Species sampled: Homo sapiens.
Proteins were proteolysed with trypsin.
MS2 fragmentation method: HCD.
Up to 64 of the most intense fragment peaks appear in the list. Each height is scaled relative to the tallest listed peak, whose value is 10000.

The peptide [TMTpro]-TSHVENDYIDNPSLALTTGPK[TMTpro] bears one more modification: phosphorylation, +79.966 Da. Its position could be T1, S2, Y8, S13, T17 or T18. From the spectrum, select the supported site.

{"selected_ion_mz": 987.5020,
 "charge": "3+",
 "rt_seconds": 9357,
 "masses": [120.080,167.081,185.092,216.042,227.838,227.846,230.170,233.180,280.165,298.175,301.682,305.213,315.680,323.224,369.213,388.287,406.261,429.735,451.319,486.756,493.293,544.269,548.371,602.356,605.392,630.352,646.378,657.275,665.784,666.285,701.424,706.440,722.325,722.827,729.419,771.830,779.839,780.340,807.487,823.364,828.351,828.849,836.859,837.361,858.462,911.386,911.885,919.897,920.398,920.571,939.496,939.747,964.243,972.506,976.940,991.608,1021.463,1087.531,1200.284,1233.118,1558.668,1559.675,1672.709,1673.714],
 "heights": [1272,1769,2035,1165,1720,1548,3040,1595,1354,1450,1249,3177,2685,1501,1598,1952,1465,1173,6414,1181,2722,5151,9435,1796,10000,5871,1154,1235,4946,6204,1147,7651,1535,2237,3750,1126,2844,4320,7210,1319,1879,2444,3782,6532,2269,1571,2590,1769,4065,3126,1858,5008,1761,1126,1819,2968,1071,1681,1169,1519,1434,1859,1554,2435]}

It is on Y8, making the peptide [TMTpro]-TSHVENDY[Phospho]IDNPSLALTTGPK[TMTpro]. It is Y8, and not S13, that fits b_8^2 at 665.784, b_10^2 at 779.839 and b_11^2 at 836.859. Y8, not S2, is consistent with b_7^2 at 544.269, b_3 at 630.352 and b_4 at 729.419. b_7^2 at 544.269, b_3 at 630.352 and b_4 at 729.419 can be matched with the modification on Y8, but not with it on T1.

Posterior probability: 99%
Peaks accounted for: [(167.081, "int PS-H2O"), (185.092, "int PS"), (216.042, "Y(ph) immonium"), (280.165, "int PSL-H2O"), (298.175, "int PSL"), (305.213, "tag ion"), (315.680, "b_3^2"), (369.213, "int PSLA"), (406.261, "b_1"), (429.735, "b_5^2"), (451.319, "y_1"), (486.756, "b_6^2"), (493.293, "b_2"), (544.269, "b_7^2"), (548.371, "y_2"), (602.356, "a_3"), (605.392, "y_3"), (630.352, "b_3"), (657.275, "b_8-NH3^2"), (665.784, "b_8^2"), (666.285, "b_8^2 isotope"), (701.424, "a_4"), (706.440, "y_4"), (722.325, "b_9^2"), (722.827, "b_9^2 isotope"), (729.419, "b_4"), (779.839, "b_10^2"), (780.340, "b_10^2 isotope"), (807.487, "y_5"), (828.351, "b_11-NH3^2"), (828.849, "b_11-NH3^2 isotope"), (836.859, "b_11^2"), (837.361, "b_11^2 isotope"), (858.462, "b_5"), (919.897, "b_13-H2O^2"), (920.571, "y_6"), (972.506, "b_6"), (976.940, "b_14-NH3^2"), (991.608, "y_7"), (1087.531, "b_7"), (1558.668, "b_10"), (1559.675, "b_10 isotope"), (1672.709, "b_11"), (1673.714, "b_11 isotope")]